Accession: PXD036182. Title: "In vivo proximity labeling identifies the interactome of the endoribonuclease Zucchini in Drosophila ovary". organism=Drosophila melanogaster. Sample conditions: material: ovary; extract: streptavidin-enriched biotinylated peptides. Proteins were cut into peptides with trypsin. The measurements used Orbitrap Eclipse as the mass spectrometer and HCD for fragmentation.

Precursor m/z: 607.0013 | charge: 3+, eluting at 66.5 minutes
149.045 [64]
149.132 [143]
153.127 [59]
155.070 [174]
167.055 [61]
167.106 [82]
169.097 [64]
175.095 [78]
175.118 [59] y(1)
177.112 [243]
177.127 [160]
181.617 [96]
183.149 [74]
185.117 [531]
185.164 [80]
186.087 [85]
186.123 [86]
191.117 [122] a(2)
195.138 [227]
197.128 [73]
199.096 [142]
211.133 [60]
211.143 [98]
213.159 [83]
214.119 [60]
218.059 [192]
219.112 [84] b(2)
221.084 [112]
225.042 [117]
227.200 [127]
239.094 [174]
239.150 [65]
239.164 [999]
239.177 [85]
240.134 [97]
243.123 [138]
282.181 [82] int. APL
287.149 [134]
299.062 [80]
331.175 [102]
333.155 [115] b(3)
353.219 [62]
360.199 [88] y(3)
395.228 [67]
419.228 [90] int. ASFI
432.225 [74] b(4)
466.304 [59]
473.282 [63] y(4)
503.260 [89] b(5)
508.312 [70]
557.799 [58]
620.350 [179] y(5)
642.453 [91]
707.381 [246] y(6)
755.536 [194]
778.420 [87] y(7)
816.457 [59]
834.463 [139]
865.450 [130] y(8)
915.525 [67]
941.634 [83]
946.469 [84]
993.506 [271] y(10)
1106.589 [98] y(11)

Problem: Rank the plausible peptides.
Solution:
1) AFNVAPLLGASASFIANR, 0.99

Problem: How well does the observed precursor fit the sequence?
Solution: The calculated m/z comes out at 607.0002, for an error of +1.8 ppm.